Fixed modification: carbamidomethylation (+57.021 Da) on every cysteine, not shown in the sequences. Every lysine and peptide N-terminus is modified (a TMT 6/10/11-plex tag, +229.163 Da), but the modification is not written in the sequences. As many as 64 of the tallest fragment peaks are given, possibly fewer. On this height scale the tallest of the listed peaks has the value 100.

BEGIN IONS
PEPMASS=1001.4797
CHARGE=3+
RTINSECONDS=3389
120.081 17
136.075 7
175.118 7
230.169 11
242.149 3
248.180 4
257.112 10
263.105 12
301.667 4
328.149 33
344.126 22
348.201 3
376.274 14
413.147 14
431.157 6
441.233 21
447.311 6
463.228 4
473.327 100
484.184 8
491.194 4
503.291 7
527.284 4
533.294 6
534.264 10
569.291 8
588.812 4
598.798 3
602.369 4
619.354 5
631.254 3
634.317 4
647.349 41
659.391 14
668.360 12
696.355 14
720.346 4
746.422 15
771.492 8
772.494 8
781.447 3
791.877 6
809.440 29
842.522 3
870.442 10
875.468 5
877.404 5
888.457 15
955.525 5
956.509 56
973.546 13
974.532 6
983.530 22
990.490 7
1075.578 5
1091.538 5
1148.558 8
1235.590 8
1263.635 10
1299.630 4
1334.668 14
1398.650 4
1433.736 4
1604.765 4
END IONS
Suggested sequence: MATYIFPMDSAFYSGTDESGEPK
Posterior probability: 0.99
Runners-up: none
Modified residues: only the fixed ones | Elemental formula: C129[13C]8H202N26[15N]2O43S2 | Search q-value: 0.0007 | Organism: Oceanidesulfovibrio marinus | Neutral mass: 3001.417 Da | Specificity: one end was not made by the enzyme | Stretches of unproven order: M1-T3, P7-D9, S10-F12
What each peak is:
  473.327 y2
  956.509 b6
  809.440 b5
  344.126 internal PMD
  120.081 immonium F
  746.422 y5
  659.391 y4
  696.355 b4
  376.274 y1
  668.360 a4
  230.169 cleaved tag
  1148.558 y9
  1235.590 y10
  136.075 immonium Y
  990.490 y7
  431.157 internal PMDS
  533.294 b3
  875.468 y6
  1091.538 y8
  602.369 y3
  1299.630 b9
  491.194 internal FPMD
  1398.650 y11
  1604.765 b12
  781.447 a5

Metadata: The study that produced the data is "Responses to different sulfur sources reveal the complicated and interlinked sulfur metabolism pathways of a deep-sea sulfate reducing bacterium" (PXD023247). The sample was sourced from Oceanidesulfovibrio marinus. Conditions of this sample: run type: fraction series; strain: CS1; material: cells. Peptides were generated by digestion with trypsin. Acquisition details: instrument Q Exactive Plus, fragmentation HCD.